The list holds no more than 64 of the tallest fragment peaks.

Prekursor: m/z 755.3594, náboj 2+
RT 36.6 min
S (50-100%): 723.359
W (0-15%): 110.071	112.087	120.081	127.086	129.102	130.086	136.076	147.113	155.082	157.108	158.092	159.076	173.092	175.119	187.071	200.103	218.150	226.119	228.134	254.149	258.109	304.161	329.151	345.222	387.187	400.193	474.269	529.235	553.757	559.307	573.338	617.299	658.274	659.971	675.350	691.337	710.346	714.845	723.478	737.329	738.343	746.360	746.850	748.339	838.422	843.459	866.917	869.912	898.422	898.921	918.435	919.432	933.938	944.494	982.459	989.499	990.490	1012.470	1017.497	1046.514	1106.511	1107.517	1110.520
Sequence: RQDEEFIVM(ox)GGGR - 0.90
Calculated monoisotopic mass: 1508.7042 Da | Precursor error: +0.0 ppm | Intensity explained: 55% | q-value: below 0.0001 | Taxon: Ectocarpus siliculosus | Observed mass: 1508.704 Da | Residues whose order the peaks leave open: R1-D3, F6-I7, M9-G12
Interpreted peaks:
175.119	y1
1110.520	y10
400.193	b3
529.235	b4
658.274	b5
918.435	b7
1017.497	b8
157.108	y1-H2O
158.092	y1-NH3
989.499	a8
723.359	precursor-CH4SO^2+
746.850	precursor-NH3^2+
112.087	Imm-R-NH3
120.081	Imm-F
919.432	b7 iso1

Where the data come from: The analysed material came from Ectocarpus siliculosus. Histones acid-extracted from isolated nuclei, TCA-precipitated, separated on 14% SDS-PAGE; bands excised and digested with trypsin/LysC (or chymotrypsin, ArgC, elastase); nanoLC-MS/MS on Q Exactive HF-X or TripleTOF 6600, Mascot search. Experimental condition: strain: Ec32; material: histones from isolated nuclei; extract: acid-extracted histones, SDS-PAGE gel band, protease digest. The digesting enzyme was trypsin. Instrument: Q Exactive HF-X (fragmentation by HCD).